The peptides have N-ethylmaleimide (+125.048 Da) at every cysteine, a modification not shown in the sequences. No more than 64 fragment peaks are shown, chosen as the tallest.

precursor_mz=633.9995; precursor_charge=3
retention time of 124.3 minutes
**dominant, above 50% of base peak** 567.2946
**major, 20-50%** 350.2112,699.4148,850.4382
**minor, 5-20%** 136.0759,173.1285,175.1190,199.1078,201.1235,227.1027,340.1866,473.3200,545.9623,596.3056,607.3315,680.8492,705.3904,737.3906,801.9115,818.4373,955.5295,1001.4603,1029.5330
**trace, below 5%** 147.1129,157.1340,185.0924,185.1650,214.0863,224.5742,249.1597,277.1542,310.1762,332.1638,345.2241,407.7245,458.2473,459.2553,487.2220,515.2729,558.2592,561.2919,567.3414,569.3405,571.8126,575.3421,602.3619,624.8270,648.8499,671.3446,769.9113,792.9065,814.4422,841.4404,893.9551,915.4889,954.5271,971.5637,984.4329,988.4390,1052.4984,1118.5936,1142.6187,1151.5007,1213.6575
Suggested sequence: LSPELM[Oxidation]ALNTDPEKAVR
Est. probability: 0.99
PTMs: oxidation on M6; Precursor error: -0.3 ppm; Matched intensity: 80%; Backbone bonds with an ion: 15 of 16; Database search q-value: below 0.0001; Source protein: Tripeptidyl-peptidase 2 (TppII, Q9V6K1); Residues: 188-204; Protein's organism: Drosophila melanogaster; Observed mass: 1898.977 Da
Peak annotations:
m/z 175.1190: y1
m/z 345.2241: y3
m/z 473.3200: y4
m/z 602.3619: y5
m/z 699.4148: y6
m/z 350.2112: y6(2+)
m/z 814.4422: y7
m/z 407.7245: y7(2+)
m/z 915.4889: y8
m/z 458.2473: y8(2+)
m/z 1029.5330: y9
m/z 515.2729: y9(2+)
m/z 1142.6187: y10
m/z 571.8126: y10(2+)
m/z 1213.6575: y11
m/z 607.3315: y11(2+)
m/z 680.8492: y12(2+)
m/z 737.3906: y13(2+)
m/z 801.9115: y14(2+)
m/z 850.4382: y15(2+)
m/z 567.2946: y15(3+)
m/z 893.9551: y16(2+)
m/z 596.3056: y16(3+)
m/z 201.1235: b2
m/z 648.8499: y12-CH4SO(2+)
m/z 705.3904: y13-CH4SO(2+)
m/z 769.9113: y14-CH4SO(2+)
m/z 792.9065: y14-H2O(2+)
m/z 818.4373: y15-CH4SO(2+)
m/z 841.4404: y15-H2O(2+)
m/z 173.1285: a2
m/z 185.0924: int(SP)
m/z 199.1078: int(PE-CO)
m/z 227.1027: int(PE)
m/z 332.1638: int(LM[Oxidation]A)
m/z 340.1866: int(PEL)
m/z 487.2220: int(PELM[Oxidation])
m/z 558.2592: int(PELM[Oxidation]A)
m/z 671.3446: int(PELM[Oxidation]AL)

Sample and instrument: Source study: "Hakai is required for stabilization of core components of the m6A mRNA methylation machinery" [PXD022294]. Species: Drosophila melanogaster. Sample conditions: strain: S2R+; material: cells; genotype: control knockdown (lacZ dsRNA). Proteolysis: trypsin. The instrument in this experiment was Q Exactive Plus; ions were fragmented by HCD.